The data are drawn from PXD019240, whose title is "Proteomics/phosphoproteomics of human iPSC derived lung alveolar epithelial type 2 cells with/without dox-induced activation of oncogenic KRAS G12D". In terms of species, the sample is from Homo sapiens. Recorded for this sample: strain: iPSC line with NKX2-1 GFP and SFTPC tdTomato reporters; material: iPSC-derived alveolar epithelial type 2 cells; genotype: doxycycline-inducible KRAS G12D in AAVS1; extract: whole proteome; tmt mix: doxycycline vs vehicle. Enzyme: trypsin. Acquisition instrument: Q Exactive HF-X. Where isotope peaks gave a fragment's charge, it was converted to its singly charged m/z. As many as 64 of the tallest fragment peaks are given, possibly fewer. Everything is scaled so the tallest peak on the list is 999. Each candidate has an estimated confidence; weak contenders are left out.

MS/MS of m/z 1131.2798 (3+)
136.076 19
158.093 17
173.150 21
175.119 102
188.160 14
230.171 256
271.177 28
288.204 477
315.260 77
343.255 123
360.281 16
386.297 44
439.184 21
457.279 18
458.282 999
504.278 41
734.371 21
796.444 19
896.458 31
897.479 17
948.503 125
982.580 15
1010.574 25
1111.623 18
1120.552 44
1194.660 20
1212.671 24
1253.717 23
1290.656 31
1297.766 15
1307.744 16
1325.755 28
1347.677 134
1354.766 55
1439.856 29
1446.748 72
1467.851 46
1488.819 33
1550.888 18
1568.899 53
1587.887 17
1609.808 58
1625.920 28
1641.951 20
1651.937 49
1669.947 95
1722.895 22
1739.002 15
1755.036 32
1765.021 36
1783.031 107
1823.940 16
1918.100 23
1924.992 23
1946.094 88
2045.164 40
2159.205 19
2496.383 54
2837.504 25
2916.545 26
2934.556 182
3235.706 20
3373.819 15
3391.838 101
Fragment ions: 175.119: y1 | 288.204: y2 | 504.278: y4 | 734.371: y6 | 948.503: y8 | 1120.552: y10 | 1290.656: y12 | 1347.677: y13 | 1446.748: y14 | 1609.808: y15 | 1722.895: y16 | 1823.940: y17 | 1924.992: y18 | 2496.383: y21 | 2837.504: y24 | 2934.556: y25 | 343.255: b1 | 458.282: b2 | 896.458: b6 | 1253.717: b7 | 1354.766: b8 | 1467.851: b9 | 1568.899: b10 | 1669.947: b11 | 1783.031: b12 | 1946.094: b13 | 2045.164: b14 | 2159.205: b16 | 158.093: y1-17 | 271.177: y2-17 | 2916.545: y25-18 | 1550.888: b10-18 | 1651.937: b11-18 | 1765.021: b12-18 | 315.260: a1 | 1439.856: a9 | 1641.951: a11 | 1755.036: a12 | 1918.100: a13 | 3391.838: prec | 439.184: internal-DPPE | 796.444: internal-PPEDK(tmt) | 136.076: Imm-Y | 230.171: tag ion
Putative IDs:
- (tmt)-LDPPEDK(tmt)TITTLYVGGLGDTITETDLR: 0.99
Mods: a TMT 6/10/11-plex tag on the N-terminus and a TMT 6/10/11-plex tag on K7
Formula: C144[13C]8H249N33[15N]2O51
Precursor error: -0.0 ppm
Backbone bonds with an ion: 20 of 26
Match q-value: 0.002
Source protein: Pre-mRNA-splicing factor RBM22 (RBM22, Q9NW64)
Taxon: Homo sapiens
Order not shown by the fragments: P4-D6, G18-D19, T20-I21, T22-E23, T24-D25